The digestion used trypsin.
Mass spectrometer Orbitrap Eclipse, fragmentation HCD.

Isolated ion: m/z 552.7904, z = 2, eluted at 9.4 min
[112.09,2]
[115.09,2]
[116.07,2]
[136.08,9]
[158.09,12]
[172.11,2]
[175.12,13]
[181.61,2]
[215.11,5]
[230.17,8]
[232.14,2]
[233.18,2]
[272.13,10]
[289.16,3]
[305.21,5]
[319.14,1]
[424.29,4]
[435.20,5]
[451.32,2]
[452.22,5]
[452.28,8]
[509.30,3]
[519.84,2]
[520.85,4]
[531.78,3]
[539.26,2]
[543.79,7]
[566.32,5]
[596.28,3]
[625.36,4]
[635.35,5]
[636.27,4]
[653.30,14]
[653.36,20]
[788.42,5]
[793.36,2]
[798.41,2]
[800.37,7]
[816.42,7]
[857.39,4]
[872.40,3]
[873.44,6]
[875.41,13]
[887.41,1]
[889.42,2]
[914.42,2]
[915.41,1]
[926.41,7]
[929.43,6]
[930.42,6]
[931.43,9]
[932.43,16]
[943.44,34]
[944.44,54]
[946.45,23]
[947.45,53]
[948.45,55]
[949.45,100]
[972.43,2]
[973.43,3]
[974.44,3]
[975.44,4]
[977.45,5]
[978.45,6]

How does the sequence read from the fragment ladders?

The neutral mass is 1103.566 Da for the 2+ precursor at m/z 552.7904.

y series from the C-terminal end, starting value H2O + H+ (19.018):
y1 175.12: +156.10 = R
y2 232.14: +57.02 = G
y3 289.16: +57.02 = G
y4 452.22: +163.06 = Y
y5 539.26: +87.04 = S
y6 596.28: +57.02 = G
y7 653.30: +57.02 = G
The whole peptide (MH+) lies 451.27 above the last y ion, matching F with the terminal +304.21

The b ladder begins at 1.007 (a proton) and is read from the N-terminus:
b1 452.28: +451.27 = F with the terminal +304.21
b2 509.30: +57.02 = G
b3 566.32: +57.02 = G
b4 653.36: +87.04 = S
b5 816.42: +163.06 = Y
b6 873.44: +57.02 = G
MH+ less water exceeds the last b ion by 213.12, corresponding to possibly G + R, or N + V (order not shown)

With a calculated mass of 1103.568 Da, [+304.2071]-FGGSYGGR is the matched peptide.

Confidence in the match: near certain
Peak identities: 653.36 = b4, 653.30 = y7, 175.12 = y1, 158.09 = y1-NH3, 272.13 = y3-NH3, 136.08 = immonium Y, 452.28 = b1, 543.79 = p-H2O++, 816.42 = b5, 873.44 = b6, 788.42 = a5, 566.32 = b3, 215.11 = y2-NH3, 435.20 = y4-NH3, 635.35 = b4-H2O, 452.22 = y4, 305.21 = intact tag, 424.29 = a1, 636.27 = y7-NH3, 625.36 = a4, 289.16 = y3, 596.28 = y6, 509.30 = b2, 539.26 = y5, 112.09 = immonium R-NH3, 798.41 = b5-H2O, 232.14 = y2